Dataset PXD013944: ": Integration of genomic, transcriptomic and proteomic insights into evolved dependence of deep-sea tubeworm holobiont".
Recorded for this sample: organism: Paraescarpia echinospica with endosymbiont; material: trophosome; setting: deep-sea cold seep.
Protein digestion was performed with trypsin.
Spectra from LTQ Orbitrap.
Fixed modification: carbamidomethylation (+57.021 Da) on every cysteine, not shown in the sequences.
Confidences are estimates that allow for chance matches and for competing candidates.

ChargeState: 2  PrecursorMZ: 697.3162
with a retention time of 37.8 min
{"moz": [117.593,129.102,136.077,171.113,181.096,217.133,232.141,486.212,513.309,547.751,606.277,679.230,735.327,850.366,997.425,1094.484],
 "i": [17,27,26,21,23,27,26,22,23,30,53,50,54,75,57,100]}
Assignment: LGEPFDETTGDGR
Confidence: high, 99%
Mods: none
Theoretical neutral mass: 1392.6157 Da
Mass error: +1.5 ppm
Explained intensity: 66%
Bonds covered: 7 of 12
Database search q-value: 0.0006
Fragment assignments:
| m/z | ion |
|---|---|
| 232.141 | y2 |
| 606.277 | y6 |
| 735.327 | y7 |
| 850.366 | y8 |
| 997.425 | y9 |
| 1094.484 | y10 |
| 547.751 | y10++ |
| 171.113 | b2 |